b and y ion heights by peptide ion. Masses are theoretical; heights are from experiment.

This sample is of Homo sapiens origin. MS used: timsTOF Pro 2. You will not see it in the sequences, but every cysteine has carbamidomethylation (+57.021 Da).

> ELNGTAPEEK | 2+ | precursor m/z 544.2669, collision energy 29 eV
243.134	78	b2
357.177	95	b3
414.198	75	b4
502.251	52	y4
515.246	65	b5
573.288	50	y5
683.336	32	b7
731.357	29	y7
845.400	100	y8

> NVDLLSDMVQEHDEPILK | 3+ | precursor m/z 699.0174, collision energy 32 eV
329.146	51	b3
442.230	46	b4
470.334	44	y4
554.785	29	y9 2+
714.403	43	y6
727.353	54	y12 2+
770.869	46	y13 2+
827.411	68	y14 2+
851.462	61	y7
883.953	24	y15 2+
941.467	100	y16 2+
1108.563	36	y9
1338.672	40	y11
1453.699	24	y12
1540.731	34	y13

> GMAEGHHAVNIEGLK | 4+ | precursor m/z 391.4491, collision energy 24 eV
396.166	79	b8 2+
446.261	45	y4
559.264	60	b11 2+
583.229	52	b6
720.288	54	b7
772.456	100	y7
791.325	62	b8
1004.437	53	b10

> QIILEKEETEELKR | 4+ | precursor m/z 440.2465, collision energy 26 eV
303.214	67	y2
355.234	67	b3
416.298	47	y3
545.341	100	y4
581.309	89	y9 2+
645.830	76	y10 2+
674.383	53	y5
775.431	53	y6
904.473	59	y7
1033.516	47	y8

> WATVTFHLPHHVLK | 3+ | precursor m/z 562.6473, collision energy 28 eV
422.211	100	b7 2+
496.324	42	y4
564.327	87	y9 2+
614.851	50	y10 2+
633.383	43	y5
664.338	58	b11 2+
664.385	65	y11 2+
713.873	45	b12 2+
714.909	93	y12 2+
730.436	68	y6
750.428	79	y13 2+
770.415	60	b13 2+
843.520	15	y7
956.499	7	b8
980.579	53	y8
1127.647	68	y9

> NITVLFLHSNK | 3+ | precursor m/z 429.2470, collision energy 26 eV
429.745	87	y7 2+
485.247	65	y4
529.803	100	y9 2+
598.331	64	y5
745.399	60	y6
858.483	52	y7